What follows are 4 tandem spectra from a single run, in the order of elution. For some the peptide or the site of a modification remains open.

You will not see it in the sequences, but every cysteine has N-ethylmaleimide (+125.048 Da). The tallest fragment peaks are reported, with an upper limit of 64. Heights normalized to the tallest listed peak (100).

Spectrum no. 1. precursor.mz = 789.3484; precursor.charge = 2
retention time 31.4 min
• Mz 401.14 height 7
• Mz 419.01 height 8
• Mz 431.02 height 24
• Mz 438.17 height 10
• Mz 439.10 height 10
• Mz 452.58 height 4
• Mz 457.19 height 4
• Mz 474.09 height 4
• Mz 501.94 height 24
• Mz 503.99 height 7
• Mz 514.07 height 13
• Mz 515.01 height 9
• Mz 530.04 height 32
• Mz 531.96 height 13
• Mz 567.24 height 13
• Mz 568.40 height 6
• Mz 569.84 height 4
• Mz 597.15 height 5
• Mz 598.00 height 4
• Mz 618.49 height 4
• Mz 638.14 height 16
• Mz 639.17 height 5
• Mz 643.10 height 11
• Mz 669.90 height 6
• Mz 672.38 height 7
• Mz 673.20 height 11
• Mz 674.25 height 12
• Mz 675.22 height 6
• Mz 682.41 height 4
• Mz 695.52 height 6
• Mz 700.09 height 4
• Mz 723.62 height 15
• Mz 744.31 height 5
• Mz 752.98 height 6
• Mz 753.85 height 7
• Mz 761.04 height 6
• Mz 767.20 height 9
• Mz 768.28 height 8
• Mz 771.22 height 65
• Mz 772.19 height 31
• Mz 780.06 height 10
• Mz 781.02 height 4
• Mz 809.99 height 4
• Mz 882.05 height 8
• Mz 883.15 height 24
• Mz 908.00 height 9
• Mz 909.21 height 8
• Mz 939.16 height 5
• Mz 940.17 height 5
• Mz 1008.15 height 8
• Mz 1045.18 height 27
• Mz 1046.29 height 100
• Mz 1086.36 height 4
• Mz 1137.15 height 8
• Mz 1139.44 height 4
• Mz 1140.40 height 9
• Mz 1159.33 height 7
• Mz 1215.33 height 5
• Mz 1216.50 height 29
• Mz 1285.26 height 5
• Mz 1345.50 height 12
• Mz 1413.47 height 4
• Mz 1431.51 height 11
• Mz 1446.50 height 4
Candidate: MTEGIYDEAEYQK isolated at M+1, 65%; alternatively MTEGIYDEAEYQ(deam)K, 35%
The 1 Da shift has two readings: isotope or deamidation.
Labelled peaks, taking the likeliest candidate:
• Mz 401.14 height 7 label b_4-H2O
• Mz 419.01 height 8 label b_4
• Mz 431.02 height 24 label unassigned
• Mz 438.17 height 10 label y_3
• Mz 439.10 height 10 label unassigned
• Mz 452.58 height 4 label unassigned
• Mz 457.19 height 4 label unassigned
• Mz 474.09 height 4 label unassigned
• Mz 501.94 height 24 label unassigned
• Mz 503.99 height 7 label a_5
• Mz 514.07 height 13 label b_5-H2O
• Mz 515.01 height 9 label unassigned
• Mz 530.04 height 32 label unassigned
• Mz 531.96 height 13 label b_5
• Mz 567.24 height 13 label y_4
• Mz 568.40 height 6 label y_4 isotope
• Mz 569.84 height 4 label unassigned
• Mz 597.15 height 5 label unassigned
• Mz 598.00 height 4 label unassigned
• Mz 618.49 height 4 label unassigned
• Mz 638.14 height 16 label y_5
• Mz 639.17 height 5 label y_5 isotope
• Mz 643.10 height 11 label unassigned
• Mz 669.90 height 6 label unassigned
• Mz 672.38 height 7 label unassigned
• Mz 673.20 height 11 label y_11++
• Mz 674.25 height 12 label unassigned
• Mz 675.22 height 6 label unassigned
• Mz 682.41 height 4 label unassigned
• Mz 695.52 height 6 label unassigned
• Mz 700.09 height 4 label unassigned
• Mz 723.62 height 15 label y_12++
• Mz 744.31 height 5 label unassigned
• Mz 752.98 height 6 label unassigned
• Mz 753.85 height 7 label unassigned
• Mz 761.04 height 6 label unassigned
• Mz 767.20 height 9 label y_6
• Mz 768.28 height 8 label unassigned
• Mz 771.22 height 65 label unassigned
• Mz 772.19 height 31 label unassigned
• Mz 780.06 height 10 label unassigned
• Mz 781.02 height 4 label unassigned
• Mz 809.99 height 4 label unassigned
• Mz 882.05 height 8 label unassigned
• Mz 883.15 height 24 label unassigned
• Mz 908.00 height 9 label unassigned
• Mz 909.21 height 8 label unassigned
• Mz 939.16 height 5 label b_8
• Mz 940.17 height 5 label unassigned
• Mz 1008.15 height 8 label unassigned
• Mz 1045.18 height 27 label y_8
• Mz 1046.29 height 100 label unassigned
• Mz 1086.36 height 4 label unassigned
• Mz 1137.15 height 8 label unassigned
• Mz 1139.44 height 4 label b_10
• Mz 1140.40 height 9 label y_9-H2O
• Mz 1159.33 height 7 label unassigned
• Mz 1215.33 height 5 label y_10
• Mz 1216.50 height 29 label unassigned
• Mz 1285.26 height 5 label unassigned
• Mz 1345.50 height 12 label unassigned
• Mz 1413.47 height 4 label b_12-NH3
• Mz 1431.51 height 11 label unassigned
• Mz 1446.50 height 4 label unassigned

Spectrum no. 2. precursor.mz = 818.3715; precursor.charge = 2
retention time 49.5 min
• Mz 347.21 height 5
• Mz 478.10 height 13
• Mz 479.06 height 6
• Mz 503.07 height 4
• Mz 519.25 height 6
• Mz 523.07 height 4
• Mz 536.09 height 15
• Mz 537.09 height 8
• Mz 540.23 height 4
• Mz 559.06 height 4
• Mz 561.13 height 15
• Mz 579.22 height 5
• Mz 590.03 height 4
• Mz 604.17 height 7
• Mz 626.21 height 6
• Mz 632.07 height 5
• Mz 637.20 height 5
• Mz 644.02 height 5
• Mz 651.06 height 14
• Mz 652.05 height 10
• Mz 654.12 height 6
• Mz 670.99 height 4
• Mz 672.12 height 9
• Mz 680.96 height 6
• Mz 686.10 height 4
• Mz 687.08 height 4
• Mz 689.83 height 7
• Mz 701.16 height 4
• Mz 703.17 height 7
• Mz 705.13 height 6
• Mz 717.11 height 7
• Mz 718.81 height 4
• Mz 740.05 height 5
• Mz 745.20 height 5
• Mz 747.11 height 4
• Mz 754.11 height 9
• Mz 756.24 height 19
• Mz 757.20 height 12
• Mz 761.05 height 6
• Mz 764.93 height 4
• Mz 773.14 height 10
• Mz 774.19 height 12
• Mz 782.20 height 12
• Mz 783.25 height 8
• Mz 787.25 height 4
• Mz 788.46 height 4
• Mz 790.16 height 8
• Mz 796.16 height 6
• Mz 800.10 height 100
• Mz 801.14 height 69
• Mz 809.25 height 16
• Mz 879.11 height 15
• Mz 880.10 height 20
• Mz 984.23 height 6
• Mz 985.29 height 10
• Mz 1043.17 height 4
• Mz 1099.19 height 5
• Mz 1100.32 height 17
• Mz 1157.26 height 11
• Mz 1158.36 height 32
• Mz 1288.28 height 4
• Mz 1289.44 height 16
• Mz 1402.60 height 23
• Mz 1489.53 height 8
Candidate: RTYDDLDYDMLSK isolated at M+1, 99%
Modifications: none
Formula: C70H107N17O26S
Residues whose order the peaks leave open: R1-D4, L6-D7, Y8-D9, L11-K13
Labelled peaks:
• Mz 347.21 height 5 label y_3
• Mz 478.10 height 13 label y_4
• Mz 479.06 height 6 label y_4 isotope
• Mz 503.07 height 4 label unassigned
• Mz 519.25 height 6 label unassigned
• Mz 523.07 height 4 label unassigned
• Mz 536.09 height 15 label b_4
• Mz 537.09 height 8 label unassigned
• Mz 540.23 height 4 label unassigned
• Mz 559.06 height 4 label unassigned
• Mz 561.13 height 15 label unassigned
• Mz 579.22 height 5 label unassigned
• Mz 590.03 height 4 label unassigned
• Mz 604.17 height 7 label unassigned
• Mz 626.21 height 6 label unassigned
• Mz 632.07 height 5 label unassigned
• Mz 637.20 height 5 label unassigned
• Mz 644.02 height 5 label unassigned
• Mz 651.06 height 14 label b_5
• Mz 652.05 height 10 label unassigned
• Mz 654.12 height 6 label unassigned
• Mz 670.99 height 4 label unassigned
• Mz 672.12 height 9 label unassigned
• Mz 680.96 height 6 label unassigned
• Mz 686.10 height 4 label unassigned
• Mz 687.08 height 4 label unassigned
• Mz 689.83 height 7 label unassigned
• Mz 701.16 height 4 label unassigned
• Mz 703.17 height 7 label unassigned
• Mz 705.13 height 6 label unassigned
• Mz 717.11 height 7 label unassigned
• Mz 718.81 height 4 label unassigned
• Mz 740.05 height 5 label unassigned
• Mz 745.20 height 5 label unassigned
• Mz 747.11 height 4 label b_6-NH3
• Mz 754.11 height 9 label unassigned
• Mz 756.24 height 19 label y_6
• Mz 757.20 height 12 label unassigned
• Mz 761.05 height 6 label unassigned
• Mz 764.93 height 4 label unassigned
• Mz 773.14 height 10 label unassigned
• Mz 774.19 height 12 label unassigned
• Mz 782.20 height 12 label unassigned
• Mz 783.25 height 8 label unassigned
• Mz 787.25 height 4 label unassigned
• Mz 788.46 height 4 label unassigned
• Mz 790.16 height 8 label unassigned
• Mz 796.16 height 6 label unassigned
• Mz 800.10 height 100 label unassigned
• Mz 801.14 height 69 label unassigned
• Mz 809.25 height 16 label unassigned
• Mz 879.11 height 15 label b_7
• Mz 880.10 height 20 label unassigned
• Mz 984.23 height 6 label y_8
• Mz 985.29 height 10 label unassigned
• Mz 1043.17 height 4 label unassigned
• Mz 1099.19 height 5 label y_9
• Mz 1100.32 height 17 label unassigned
• Mz 1157.26 height 11 label b_9
• Mz 1158.36 height 32 label unassigned
• Mz 1288.28 height 4 label b_10
• Mz 1289.44 height 16 label unassigned
• Mz 1402.60 height 23 label unassigned
• Mz 1489.53 height 8 label unassigned

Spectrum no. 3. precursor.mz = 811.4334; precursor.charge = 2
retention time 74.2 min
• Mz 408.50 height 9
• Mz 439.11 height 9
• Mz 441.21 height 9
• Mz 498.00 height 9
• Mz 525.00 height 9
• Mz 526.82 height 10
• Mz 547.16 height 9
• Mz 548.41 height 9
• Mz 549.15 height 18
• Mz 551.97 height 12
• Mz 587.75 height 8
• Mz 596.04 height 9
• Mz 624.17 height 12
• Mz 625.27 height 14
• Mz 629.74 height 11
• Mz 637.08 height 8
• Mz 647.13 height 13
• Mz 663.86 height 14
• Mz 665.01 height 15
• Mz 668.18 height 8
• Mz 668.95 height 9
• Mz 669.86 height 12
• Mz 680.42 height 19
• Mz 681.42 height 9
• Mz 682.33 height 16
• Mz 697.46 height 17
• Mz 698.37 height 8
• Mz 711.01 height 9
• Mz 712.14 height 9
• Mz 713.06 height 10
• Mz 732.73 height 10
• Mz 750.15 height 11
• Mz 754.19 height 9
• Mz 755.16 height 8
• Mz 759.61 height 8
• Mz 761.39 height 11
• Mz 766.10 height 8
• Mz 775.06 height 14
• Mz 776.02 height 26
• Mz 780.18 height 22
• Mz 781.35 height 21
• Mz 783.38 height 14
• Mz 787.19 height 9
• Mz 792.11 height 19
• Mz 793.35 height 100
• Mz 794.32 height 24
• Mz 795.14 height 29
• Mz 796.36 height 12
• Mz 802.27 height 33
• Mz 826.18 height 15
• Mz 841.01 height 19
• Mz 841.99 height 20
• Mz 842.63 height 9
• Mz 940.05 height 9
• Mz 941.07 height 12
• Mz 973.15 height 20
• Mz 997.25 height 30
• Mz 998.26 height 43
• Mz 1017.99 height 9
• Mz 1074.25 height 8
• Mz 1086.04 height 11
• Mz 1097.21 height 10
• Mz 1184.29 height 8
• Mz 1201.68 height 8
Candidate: LLVAGAVGVSSDTFER isolated at M+1, 55%
Labelled peaks:
• Mz 408.50 height 9 label unassigned
• Mz 439.11 height 9 label unassigned
• Mz 441.21 height 9 label unassigned
• Mz 498.00 height 9 label unassigned
• Mz 525.00 height 9 label b_6
• Mz 526.82 height 10 label unassigned
• Mz 547.16 height 9 label unassigned
• Mz 548.41 height 9 label unassigned
• Mz 549.15 height 18 label unassigned
• Mz 551.97 height 12 label y_4
• Mz 587.75 height 8 label unassigned
• Mz 596.04 height 9 label unassigned
• Mz 624.17 height 12 label b_7
• Mz 625.27 height 14 label unassigned
• Mz 629.74 height 11 label unassigned
• Mz 637.08 height 8 label unassigned
• Mz 647.13 height 13 label unassigned
• Mz 663.86 height 14 label unassigned
• Mz 665.01 height 15 label unassigned
• Mz 668.18 height 8 label unassigned
• Mz 668.95 height 9 label unassigned
• Mz 669.86 height 12 label unassigned
• Mz 680.42 height 19 label unassigned
• Mz 681.42 height 9 label unassigned
• Mz 682.33 height 16 label unassigned
• Mz 697.46 height 17 label unassigned
• Mz 698.37 height 8 label unassigned
• Mz 711.01 height 9 label unassigned
• Mz 712.14 height 9 label unassigned
• Mz 713.06 height 10 label unassigned
• Mz 732.73 height 10 label unassigned
• Mz 750.15 height 11 label unassigned
• Mz 754.19 height 9 label y_6
• Mz 755.16 height 8 label unassigned
• Mz 759.61 height 8 label unassigned
• Mz 761.39 height 11 label unassigned
• Mz 766.10 height 8 label unassigned
• Mz 775.06 height 14 label unassigned
• Mz 776.02 height 26 label unassigned
• Mz 780.18 height 22 label b_9
• Mz 781.35 height 21 label unassigned
• Mz 783.38 height 14 label unassigned
• Mz 787.19 height 9 label unassigned
• Mz 792.11 height 19 label unassigned
• Mz 793.35 height 100 label unassigned
• Mz 794.32 height 24 label unassigned
• Mz 795.14 height 29 label unassigned
• Mz 796.36 height 12 label unassigned
• Mz 802.27 height 33 label unassigned
• Mz 826.18 height 15 label unassigned
• Mz 841.01 height 19 label y_7
• Mz 841.99 height 20 label unassigned
• Mz 842.63 height 9 label unassigned
• Mz 940.05 height 9 label y_8
• Mz 941.07 height 12 label unassigned
• Mz 973.15 height 20 label unassigned
• Mz 997.25 height 30 label y_9
• Mz 998.26 height 43 label unassigned
• Mz 1017.99 height 9 label unassigned
• Mz 1074.25 height 8 label unassigned
• Mz 1086.04 height 11 label unassigned
• Mz 1097.21 height 10 label unassigned
• Mz 1184.29 height 8 label unassigned
• Mz 1201.68 height 8 label unassigned

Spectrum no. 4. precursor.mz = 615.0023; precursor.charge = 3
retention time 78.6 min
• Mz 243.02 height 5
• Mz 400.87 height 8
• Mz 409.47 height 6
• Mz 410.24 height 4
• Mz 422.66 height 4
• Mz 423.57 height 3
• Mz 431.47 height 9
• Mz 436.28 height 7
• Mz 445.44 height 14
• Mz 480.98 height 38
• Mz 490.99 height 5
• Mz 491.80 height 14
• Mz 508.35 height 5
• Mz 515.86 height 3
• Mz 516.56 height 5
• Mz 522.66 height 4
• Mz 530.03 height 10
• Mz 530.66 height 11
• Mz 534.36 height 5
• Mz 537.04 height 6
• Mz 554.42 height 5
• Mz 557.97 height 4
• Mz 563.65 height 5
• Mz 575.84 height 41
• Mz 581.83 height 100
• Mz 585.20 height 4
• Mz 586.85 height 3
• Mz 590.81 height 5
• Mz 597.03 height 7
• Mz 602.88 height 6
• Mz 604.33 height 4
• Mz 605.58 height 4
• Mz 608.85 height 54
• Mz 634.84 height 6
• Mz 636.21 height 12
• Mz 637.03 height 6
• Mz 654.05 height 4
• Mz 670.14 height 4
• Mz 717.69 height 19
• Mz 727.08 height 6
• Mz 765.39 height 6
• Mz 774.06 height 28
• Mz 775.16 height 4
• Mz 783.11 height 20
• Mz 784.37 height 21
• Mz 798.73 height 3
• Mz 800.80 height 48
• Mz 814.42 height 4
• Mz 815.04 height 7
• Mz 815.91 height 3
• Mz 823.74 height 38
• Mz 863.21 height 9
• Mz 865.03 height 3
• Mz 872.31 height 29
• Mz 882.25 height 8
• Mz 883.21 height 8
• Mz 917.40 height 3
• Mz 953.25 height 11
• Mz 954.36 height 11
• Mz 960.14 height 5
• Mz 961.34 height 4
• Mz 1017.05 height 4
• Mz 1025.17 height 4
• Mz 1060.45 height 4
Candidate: VPVLN(deam)GHTAAVFVNFEK, 80%; alternatively VPVLNGHTAAVFVNFEK isolated at M+1, 5%
The 1 Da shift has two readings: isotope or deamidation.
Labelled peaks, taking the likeliest candidate:
• Mz 243.02 height 5 label unassigned
• Mz 400.87 height 8 label unassigned
• Mz 409.47 height 6 label unassigned
• Mz 410.24 height 4 label unassigned
• Mz 422.66 height 4 label unassigned
• Mz 423.57 height 3 label unassigned
• Mz 431.47 height 9 label unassigned
• Mz 436.28 height 7 label unassigned
• Mz 445.44 height 14 label b_9++
• Mz 480.98 height 38 label b_10++
• Mz 490.99 height 5 label unassigned
• Mz 491.80 height 14 label unassigned
• Mz 508.35 height 5 label unassigned
• Mz 515.86 height 3 label unassigned
• Mz 516.56 height 5 label unassigned
• Mz 522.66 height 4 label unassigned
• Mz 530.03 height 10 label unassigned
• Mz 530.66 height 11 label b_11++
• Mz 534.36 height 5 label unassigned
• Mz 537.04 height 6 label y_4
• Mz 554.42 height 5 label unassigned
• Mz 557.97 height 4 label unassigned
• Mz 563.65 height 5 label unassigned
• Mz 575.84 height 41 label unassigned
• Mz 581.83 height 100 label y_16+++
• Mz 585.20 height 4 label unassigned
• Mz 586.85 height 3 label unassigned
• Mz 590.81 height 5 label unassigned
• Mz 597.03 height 7 label unassigned
• Mz 602.88 height 6 label unassigned
• Mz 604.33 height 4 label b_12++
• Mz 605.58 height 4 label unassigned
• Mz 608.85 height 54 label precursor-H2O+++
• Mz 634.84 height 6 label unassigned
• Mz 636.21 height 12 label y_5
• Mz 637.03 height 6 label y_5 isotope
• Mz 654.05 height 4 label unassigned
• Mz 670.14 height 4 label unassigned
• Mz 717.69 height 19 label y_13++
• Mz 727.08 height 6 label unassigned
• Mz 765.39 height 6 label unassigned
• Mz 774.06 height 28 label y_14++
• Mz 775.16 height 4 label unassigned
• Mz 783.11 height 20 label y_6
• Mz 784.37 height 21 label b_15++
• Mz 798.73 height 3 label unassigned
• Mz 800.80 height 48 label unassigned
• Mz 814.42 height 4 label unassigned
• Mz 815.04 height 7 label unassigned
• Mz 815.91 height 3 label unassigned
• Mz 823.74 height 38 label y_15++
• Mz 863.21 height 9 label y_16-H2O++
• Mz 865.03 height 3 label unassigned
• Mz 872.31 height 29 label y_16++ or b_9-H2O
• Mz 882.25 height 8 label y_7
• Mz 883.21 height 8 label unassigned
• Mz 917.40 height 3 label unassigned
• Mz 953.25 height 11 label y_8
• Mz 954.36 height 11 label unassigned
• Mz 960.14 height 5 label unassigned
• Mz 961.34 height 4 label unassigned
• Mz 1017.05 height 4 label unassigned
• Mz 1025.17 height 4 label unassigned
• Mz 1060.45 height 4 label b_11

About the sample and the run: Digestion was done with trypsin. Instrument: Orbitrap Fusion Lumos, CID. Fragment m/z values are accurate only to about 0.5.